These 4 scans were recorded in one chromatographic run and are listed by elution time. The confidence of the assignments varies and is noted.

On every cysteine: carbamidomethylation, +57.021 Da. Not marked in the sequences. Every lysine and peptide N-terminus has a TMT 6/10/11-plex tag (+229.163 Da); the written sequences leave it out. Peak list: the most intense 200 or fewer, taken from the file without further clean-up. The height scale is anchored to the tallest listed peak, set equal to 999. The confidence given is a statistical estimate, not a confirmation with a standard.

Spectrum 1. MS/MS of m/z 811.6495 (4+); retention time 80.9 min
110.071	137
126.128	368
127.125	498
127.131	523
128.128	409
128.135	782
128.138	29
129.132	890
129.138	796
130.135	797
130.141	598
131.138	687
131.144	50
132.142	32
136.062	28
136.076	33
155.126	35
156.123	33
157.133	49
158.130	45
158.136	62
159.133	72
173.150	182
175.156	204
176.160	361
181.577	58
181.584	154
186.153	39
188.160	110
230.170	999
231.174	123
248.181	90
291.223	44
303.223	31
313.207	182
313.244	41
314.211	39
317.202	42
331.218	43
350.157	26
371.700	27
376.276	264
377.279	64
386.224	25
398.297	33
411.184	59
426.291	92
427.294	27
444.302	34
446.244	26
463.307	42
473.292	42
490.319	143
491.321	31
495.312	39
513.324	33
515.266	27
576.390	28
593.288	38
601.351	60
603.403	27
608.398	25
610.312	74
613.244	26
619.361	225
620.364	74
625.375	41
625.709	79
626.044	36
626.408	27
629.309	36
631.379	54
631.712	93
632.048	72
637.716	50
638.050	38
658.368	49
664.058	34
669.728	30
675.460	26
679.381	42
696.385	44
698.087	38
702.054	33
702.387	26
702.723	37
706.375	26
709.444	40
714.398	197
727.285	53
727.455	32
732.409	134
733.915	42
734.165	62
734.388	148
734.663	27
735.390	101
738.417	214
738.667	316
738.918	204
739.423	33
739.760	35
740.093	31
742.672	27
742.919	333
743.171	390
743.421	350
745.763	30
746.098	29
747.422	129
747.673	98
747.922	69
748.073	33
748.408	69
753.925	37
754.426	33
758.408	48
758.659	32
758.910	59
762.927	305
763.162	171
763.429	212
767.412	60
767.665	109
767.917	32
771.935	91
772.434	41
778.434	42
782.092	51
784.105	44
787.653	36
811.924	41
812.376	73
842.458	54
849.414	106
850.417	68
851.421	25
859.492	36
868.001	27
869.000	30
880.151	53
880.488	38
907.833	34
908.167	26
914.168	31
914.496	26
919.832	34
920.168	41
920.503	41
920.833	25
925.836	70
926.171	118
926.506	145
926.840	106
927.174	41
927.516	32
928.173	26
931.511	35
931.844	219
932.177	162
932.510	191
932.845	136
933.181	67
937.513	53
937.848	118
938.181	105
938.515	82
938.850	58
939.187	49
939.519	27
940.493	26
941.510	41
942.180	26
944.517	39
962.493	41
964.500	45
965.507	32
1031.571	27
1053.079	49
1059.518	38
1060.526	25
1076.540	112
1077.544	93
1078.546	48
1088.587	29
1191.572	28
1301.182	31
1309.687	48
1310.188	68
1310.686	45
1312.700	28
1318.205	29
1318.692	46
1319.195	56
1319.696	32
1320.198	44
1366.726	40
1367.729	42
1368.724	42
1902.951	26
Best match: T(ph)LSLT(ph)HS(ph)KKEDNIDDENK (possible, 45%); T(ph)LS(ph)LT(ph)HSKKEDNIDDENK (unlikely, 25%); TLS(ph)LT(ph)HS(ph)KKEDNIDDENK (unlikely, 20%); T(ph)LS(ph)LTHS(ph)KKEDNIDDENK (unlikely, 10%)
Peaks accounted for, assuming the first: y1 +K 376.28, y2 +N 490.32, y3 +E 619.36, y4 +D 734.39, y5 +D 849.41, y6 +I 962.49, y7 +N 1076.54, y8 +D 1191.57, b1 +T(ph) 411.18, y2-NH3 473.29, y3-H2O 601.35, y7-NH3 1059.52, b2-H3PO4 426.29, b3-H3PO4 513.32, b3-H2O 593.29, b4-H3PO4 626.41, b4-H2O 706.38, imm H 110.07, whole tag 230.17, reporter ion 126.13, reporter ion 127.13, reporter ion 127.13, reporter ion 128.13, reporter ion 128.14, reporter ion 128.14, reporter ion 129.13, reporter ion 129.14, reporter ion 130.14, reporter ion 130.14, reporter ion 131.14, reporter ion 131.14, reporter ion iso1 132.14, whole tag iso1 231.17, y1 iso1 377.28, b2-H3PO4 iso1 427.29, y2 iso1 491.32, y3 iso1 620.36, y4 iso1 735.39, y5 iso1 850.42, y5 iso2 851.42, y7-NH3 iso1 1060.53, y7 iso1 1077.54, y7 iso2 1078.55

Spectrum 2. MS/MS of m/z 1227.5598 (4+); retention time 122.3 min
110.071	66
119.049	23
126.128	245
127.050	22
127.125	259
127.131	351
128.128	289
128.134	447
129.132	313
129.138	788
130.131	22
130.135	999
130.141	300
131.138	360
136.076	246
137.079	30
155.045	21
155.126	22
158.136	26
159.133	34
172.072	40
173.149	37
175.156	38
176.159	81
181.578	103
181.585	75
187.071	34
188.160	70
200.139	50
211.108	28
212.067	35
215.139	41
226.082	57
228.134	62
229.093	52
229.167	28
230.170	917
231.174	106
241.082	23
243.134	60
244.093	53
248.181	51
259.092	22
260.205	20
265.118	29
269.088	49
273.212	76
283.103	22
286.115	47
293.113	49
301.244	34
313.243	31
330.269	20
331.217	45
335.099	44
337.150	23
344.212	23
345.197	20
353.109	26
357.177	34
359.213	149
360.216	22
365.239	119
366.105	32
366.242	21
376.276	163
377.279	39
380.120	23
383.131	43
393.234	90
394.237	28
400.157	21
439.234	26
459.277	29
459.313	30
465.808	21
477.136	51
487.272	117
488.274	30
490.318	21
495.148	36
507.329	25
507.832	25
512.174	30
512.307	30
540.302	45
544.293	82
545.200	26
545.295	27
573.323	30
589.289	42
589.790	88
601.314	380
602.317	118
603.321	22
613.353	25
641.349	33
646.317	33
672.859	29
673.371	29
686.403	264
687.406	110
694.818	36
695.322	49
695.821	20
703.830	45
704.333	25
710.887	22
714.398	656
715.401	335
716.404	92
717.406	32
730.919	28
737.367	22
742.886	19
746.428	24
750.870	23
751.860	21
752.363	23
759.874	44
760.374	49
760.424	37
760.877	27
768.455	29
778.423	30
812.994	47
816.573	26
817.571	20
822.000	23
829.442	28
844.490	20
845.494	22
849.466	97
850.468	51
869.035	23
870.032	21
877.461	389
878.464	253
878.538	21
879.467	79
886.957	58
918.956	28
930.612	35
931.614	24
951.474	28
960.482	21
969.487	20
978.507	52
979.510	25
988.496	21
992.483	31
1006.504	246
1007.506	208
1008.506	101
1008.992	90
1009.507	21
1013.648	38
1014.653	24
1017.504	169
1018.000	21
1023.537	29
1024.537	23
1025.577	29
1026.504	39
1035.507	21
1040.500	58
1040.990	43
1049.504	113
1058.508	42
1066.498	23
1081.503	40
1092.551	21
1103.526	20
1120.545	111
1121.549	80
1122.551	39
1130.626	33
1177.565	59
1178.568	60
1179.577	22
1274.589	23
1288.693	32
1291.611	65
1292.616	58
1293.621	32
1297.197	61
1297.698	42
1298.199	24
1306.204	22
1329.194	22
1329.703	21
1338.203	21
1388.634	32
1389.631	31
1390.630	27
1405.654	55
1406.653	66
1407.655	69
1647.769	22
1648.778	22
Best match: EQGGLYENGNNIEIVGEENIES(ph)DIS(ph)S(ph)KDT(ph)NKM(ox)K (likely, 70%)
Peaks accounted for: y1 +K 376.28, b1 +E 359.21, b2 +Q 487.27, b3 +G 544.29, b4 +G 601.31, b5 +L 714.40, b6 +Y 877.46, b7 +E 1006.50, b8 +N 1120.55, b9 +G 1177.57, b10 +N 1291.61, b11 +N 1405.65, b13 +IE 1647.77, y2-CH4SO 459.31, y3-CH4SO 816.57, y4-CH4SO 930.61, b7-H2O 988.50, b8-NH3 1103.53, b10-NH3 1274.59, b11-NH3 1388.63, a1 331.22, a2 459.28, a4 573.32, a5 686.40, a6 849.47, a7 978.51, a8 1092.55, internal GGL 228.13, internal NGN 286.12, internal NIE 357.18, internal NGNN 400.16, imm Y 136.08, whole tag 230.17, reporter ion 126.13, reporter ion 127.13, reporter ion 127.13, reporter ion 128.13, reporter ion 128.13, reporter ion 129.13, reporter ion 129.14, reporter ion 130.13, reporter ion 130.14, reporter ion 130.14, reporter ion 131.14, imm Y iso1 137.08, whole tag iso1 231.17, b1 iso1 360.22, y1 iso1 377.28, b2 iso1 488.27, b3 iso1 545.30, b4 iso1 602.32, b4 iso2 603.32, a5 iso1 687.41, b5 iso1 715.40, b5 iso2 716.40, b5 iso3 717.41, y3-CH4SO iso1 817.57, a6 iso1 850.47, b6 iso1 878.46, b6 iso2 879.47, y4-CH4SO iso1 931.61, a7 iso1 979.51, b7 iso1 1007.51, b7 iso2 1008.51, b7 iso3 1009.51, b8 iso1 1121.55, b8 iso2 1122.55, b9 iso1 1178.57, b9 iso2 1179.58, b10 iso1 1292.62, b10 iso2 1293.62, b11-NH3 iso1 1389.63, b11-NH3 iso2 1390.63, b11 iso1 1406.65, b11 iso2 1407.66, b13 iso1 1648.78

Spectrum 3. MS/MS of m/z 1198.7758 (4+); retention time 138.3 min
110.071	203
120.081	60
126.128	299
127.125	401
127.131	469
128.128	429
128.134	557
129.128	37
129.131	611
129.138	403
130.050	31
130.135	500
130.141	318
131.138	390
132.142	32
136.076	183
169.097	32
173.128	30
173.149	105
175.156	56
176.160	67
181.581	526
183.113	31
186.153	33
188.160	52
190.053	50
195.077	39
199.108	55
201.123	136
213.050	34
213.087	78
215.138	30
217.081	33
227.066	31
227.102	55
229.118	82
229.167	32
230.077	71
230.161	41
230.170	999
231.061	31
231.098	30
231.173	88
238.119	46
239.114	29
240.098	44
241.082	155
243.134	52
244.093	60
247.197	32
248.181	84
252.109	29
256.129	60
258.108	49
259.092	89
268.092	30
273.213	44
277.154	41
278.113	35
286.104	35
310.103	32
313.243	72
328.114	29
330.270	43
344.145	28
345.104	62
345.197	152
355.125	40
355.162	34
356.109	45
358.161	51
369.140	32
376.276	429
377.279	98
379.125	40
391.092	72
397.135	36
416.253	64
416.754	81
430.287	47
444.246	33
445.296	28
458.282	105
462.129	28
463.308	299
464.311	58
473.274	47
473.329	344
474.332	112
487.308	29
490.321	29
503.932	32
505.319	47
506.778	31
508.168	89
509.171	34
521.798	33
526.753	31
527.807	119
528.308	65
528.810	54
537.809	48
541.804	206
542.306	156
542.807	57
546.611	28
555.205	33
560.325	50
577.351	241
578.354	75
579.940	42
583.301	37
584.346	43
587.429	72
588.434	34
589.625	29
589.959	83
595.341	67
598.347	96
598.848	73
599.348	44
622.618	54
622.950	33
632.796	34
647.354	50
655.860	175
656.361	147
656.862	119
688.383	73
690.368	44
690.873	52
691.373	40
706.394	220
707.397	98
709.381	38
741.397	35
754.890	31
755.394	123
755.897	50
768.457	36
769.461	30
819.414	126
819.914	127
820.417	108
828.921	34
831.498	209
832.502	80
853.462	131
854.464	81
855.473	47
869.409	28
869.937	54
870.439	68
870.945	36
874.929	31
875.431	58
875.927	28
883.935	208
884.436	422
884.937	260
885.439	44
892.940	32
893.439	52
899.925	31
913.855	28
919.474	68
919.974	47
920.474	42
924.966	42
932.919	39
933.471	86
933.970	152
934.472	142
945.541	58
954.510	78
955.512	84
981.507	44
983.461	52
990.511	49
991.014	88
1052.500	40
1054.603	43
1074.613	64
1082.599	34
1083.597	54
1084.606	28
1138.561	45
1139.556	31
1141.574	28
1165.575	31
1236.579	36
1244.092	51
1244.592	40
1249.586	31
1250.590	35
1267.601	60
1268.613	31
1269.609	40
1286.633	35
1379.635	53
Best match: KEDNHIDS(ph)EEEVLYNDDIDLEEDQES(ph)DTFENSK picked at isotope +1 (probable, 85%); KEDNHIDS(ph)EEEVLY(ph)NDDIDLEEDQESDTFENSK picked at isotope +1 (unlikely, 10%)
Modified residues: phosphorylation on S8 and phosphorylation on S26; Explained intensity: 66%; Order not fixed by the main ion series: E2-D3, S8-E11, V12-D27
Peaks accounted for, assuming the first: y1 +K 376.28, y2 +S 463.31, y3 +N 577.35, y4 +E 706.39, y5 +F 853.46, y6 +T 954.51, b1 +K 587.43, b3 +ED 831.50, b3 2+ 416.25, b4 +N 945.54, b4 2+ 473.27, b5 +H 1082.60, b5 2+ 541.80, b6 2+ +I 598.35, b7 2+ +D 655.86, b11 2+ 932.92, y2-H2O 445.30, y3-NH3 560.33, y4-H2O 688.38, y8-H3PO4 1138.56, y9-H3PO4 1267.60, b8-H3PO4 2+ 690.37, b9-H3PO4 2+ 754.89, b10-H3PO4 2+ 819.41, b11-H3PO4 2+ 883.94, b12-H3PO4 2+ 933.47, a5 1054.60, internal DDI 344.15, internal NDD 345.10, internal EEV 358.16, internal YNDD 508.17, imm H 110.07, imm F 120.08, imm Y 136.08, whole tag 230.17, reporter ion 126.13, reporter ion 127.13, reporter ion 127.13, reporter ion 128.13, reporter ion 128.13, reporter ion 129.13, reporter ion 129.13, reporter ion 129.14, reporter ion 130.14, reporter ion 130.14, reporter ion 131.14, reporter ion iso1 132.14, whole tag iso1 231.17, y1 iso1 377.28, b3 2+ iso1 416.75, y2 iso1 464.31, internal YNDD iso1 509.17, b5 2+ iso1 542.31, b5 2+ iso2 542.81, y3 iso1 578.35, b1 iso1 588.43, b6 2+ iso1 598.85, b6 2+ iso2 599.35, b7 2+ iso1 656.36, b7 2+ iso2 656.86, b8-H3PO4 2+ iso1 690.87, b8-H3PO4 2+ iso2 691.37, y4 iso1 707.40, b9-H3PO4 2+ iso1 755.39, b9-H3PO4 2+ iso2 755.90, b10-H3PO4 2+ iso1 819.91, b10-H3PO4 2+ iso2 820.42, b3 iso1 832.50, y5 iso1 854.46, y5 iso2 855.47, b11-H3PO4 2+ iso1 884.44, b11-H3PO4 2+ iso2 884.94, b11-H3PO4 2+ iso3 885.44, b12-H3PO4 2+ iso1 933.97, b12-H3PO4 2+ iso2 934.47, y6 iso1 955.51, b5 iso1 1083.60, b5 iso2 1084.61, y8-H3PO4 iso1 1139.56, y9-H3PO4 iso1 1268.61, y9-H3PO4 iso2 1269.61

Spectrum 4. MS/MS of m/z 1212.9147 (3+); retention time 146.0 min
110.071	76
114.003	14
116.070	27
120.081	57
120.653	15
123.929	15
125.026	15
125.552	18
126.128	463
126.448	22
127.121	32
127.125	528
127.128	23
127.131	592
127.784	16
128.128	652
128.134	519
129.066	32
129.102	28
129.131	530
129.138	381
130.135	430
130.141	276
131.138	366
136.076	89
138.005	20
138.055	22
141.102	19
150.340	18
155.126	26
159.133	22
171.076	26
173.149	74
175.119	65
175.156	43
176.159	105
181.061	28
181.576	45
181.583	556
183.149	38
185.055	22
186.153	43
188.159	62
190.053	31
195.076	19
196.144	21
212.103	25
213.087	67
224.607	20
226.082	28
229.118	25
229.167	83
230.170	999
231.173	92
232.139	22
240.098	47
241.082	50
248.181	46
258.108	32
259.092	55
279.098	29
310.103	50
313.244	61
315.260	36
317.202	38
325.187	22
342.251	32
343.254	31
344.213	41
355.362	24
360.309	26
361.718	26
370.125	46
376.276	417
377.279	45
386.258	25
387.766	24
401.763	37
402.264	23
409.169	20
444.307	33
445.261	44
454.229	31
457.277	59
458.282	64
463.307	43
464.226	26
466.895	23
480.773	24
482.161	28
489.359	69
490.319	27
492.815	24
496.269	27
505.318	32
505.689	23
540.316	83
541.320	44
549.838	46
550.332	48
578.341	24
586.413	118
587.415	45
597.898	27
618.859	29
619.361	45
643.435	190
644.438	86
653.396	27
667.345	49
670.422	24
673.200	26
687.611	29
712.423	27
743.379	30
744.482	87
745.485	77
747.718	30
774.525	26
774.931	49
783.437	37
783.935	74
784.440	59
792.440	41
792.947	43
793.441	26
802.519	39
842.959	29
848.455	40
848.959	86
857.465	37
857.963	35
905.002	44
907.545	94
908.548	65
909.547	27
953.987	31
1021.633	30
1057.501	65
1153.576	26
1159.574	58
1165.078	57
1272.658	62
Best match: SQKIS(ph)NS(ph)S(ph)TIDEIEEEQLYTGPLK (unlikely, 35%); SQKIS(ph)NSS(ph)T(ph)IDEIEEEQLYTGPLK (unlikely, 30%); SQKIS(ph)NS(ph)ST(ph)IDEIEEEQLYTGPLK (unlikely, 25%)
Peaks accounted for, assuming the first: y1 +K 376.28, y2 +L 489.36, y3 +P 586.41, y4 +G 643.44, y5 +T 744.48, y6 +Y 907.55, b1 +S 317.20, b2 +Q 445.26, b3 +K 802.52, b3 2+ 401.76, b5-H3PO4 2+ 492.82, b6-H3PO4 2+ 549.84, a3 774.53, imm Y 136.08, whole tag 230.17, reporter ion 126.13, reporter ion 127.12, reporter ion 127.13, reporter ion 127.13, reporter ion 127.13, reporter ion 128.13, reporter ion 128.13, reporter ion 129.13, reporter ion 129.14, reporter ion 130.14, reporter ion 130.14, reporter ion 131.14, whole tag iso1 231.17, y1 iso1 377.28, b3 2+ iso1 402.26, y3 iso1 587.42, y4 iso1 644.44, y5 iso1 745.49, y6 iso1 908.55, y6 iso2 909.55

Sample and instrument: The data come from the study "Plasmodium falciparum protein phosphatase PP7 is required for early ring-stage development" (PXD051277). The sample was prepared from Plasmodium falciparum 3D7. The study examines the role of the calcium-dependent phosphatase PP7 in asexual blood-stage Plasmodium falciparum using a rapamycin-inducible DiCre gene disruption line. Schizonts from vehicle (DMSO) and rapamycin-treated PP7-HA:loxP parasites (five replicates each) were pooled into one TMT10plex set for phosphoproteomics, so each run mixes both conditions. Saponin-lysed schizont pellets, urea lysis, LysC/trypsin digestion, TMT10plex labelling and pooling, SMOAC (TiO2 then Fe-NTA) phosphopeptide enrichment, basic reversed-phase fractionation; Orbitrap Eclipse with HCD MS2 or SPS-MS3 acquisition. Sample conditions: strain: 3D7 DiCre PP7-HA:loxP; material: schizonts (saponin-lysed parasite pellet); medium: RPMI 1640 with Albumax II in human erythrocytes; extract: SMOAC phosphopeptide enrichment, basic reversed-phase fractionation; tmt channels: vehicle (DMSO) vs rapamycin-induced PP7 disruption, 5 each; fraction: fraction 4. Proteolysis was carried out with trypsin. Measured on Orbitrap Eclipse (HCD).